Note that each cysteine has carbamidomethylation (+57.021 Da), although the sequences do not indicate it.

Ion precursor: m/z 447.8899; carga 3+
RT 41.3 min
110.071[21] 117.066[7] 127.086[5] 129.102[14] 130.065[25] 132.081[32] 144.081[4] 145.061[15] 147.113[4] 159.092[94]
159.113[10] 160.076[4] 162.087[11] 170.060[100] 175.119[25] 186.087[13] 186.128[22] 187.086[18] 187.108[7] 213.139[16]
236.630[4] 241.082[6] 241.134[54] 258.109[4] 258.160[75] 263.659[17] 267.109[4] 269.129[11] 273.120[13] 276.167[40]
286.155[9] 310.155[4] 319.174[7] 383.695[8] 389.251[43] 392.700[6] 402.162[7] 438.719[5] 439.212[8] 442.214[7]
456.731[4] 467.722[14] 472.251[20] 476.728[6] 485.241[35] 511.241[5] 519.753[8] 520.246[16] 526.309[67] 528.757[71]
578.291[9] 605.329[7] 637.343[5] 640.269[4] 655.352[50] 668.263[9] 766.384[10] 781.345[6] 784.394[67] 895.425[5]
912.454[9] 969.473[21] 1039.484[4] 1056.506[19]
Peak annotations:
* 175.12 = y1
* 276.17 = y2
* 389.25 = y3
* 526.31 = y4
* 263.66 = y4++
* 655.35 = y5
* 784.39 = y6
* 392.70 = y6++
* 912.45 = y7
* 456.73 = y7++
* 969.47 = y8
* 485.24 = y8++
* 1056.51 = y9
* 528.76 = y9++
* 578.29 = y10++
* 286.16 = b2
* 637.34 = y5-H2O
* 319.17 = y5-H2O++
* 766.38 = y6-H2O
* 383.70 = y6-H2O++
* 895.43 = y7-NH3
* 476.73 = y8-NH3++
* 1039.48 = y9-NH3
* 519.75 = y9-H2O++
* 520.25 = y9-NH3++
* 258.16 = a2
* 442.21 = prec-NH3+++
* 117.07 = SG-CO internal
* 145.06 = SG internal
* 159.11 = VS-CO internal
* 186.09 = GQ internal
* 187.11 = VS internal
* 258.11 = QE internal
* 267.11 = EH internal
* 273.12 = SGQ internal
* 402.16 = SGQE internal
* 110.07 = immonium H
* 159.09 = immonium W
Best candidate: WVSGQEEHITR
Certainty: 99%
Modified residues: none
Elemental formula: C58H88N18O19
Calculated monoisotopic mass: 1340.6473 Da
Mass error: +0.4 ppm
Bonds covered: 10 of 10
Observed mass: 1340.648 Da
Residues the ladder does not order: none

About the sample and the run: Enzyme used for proteolysis: trypsin. Note that the data were acquired on Orbitrap Exploris 480 with HCD fragmentation.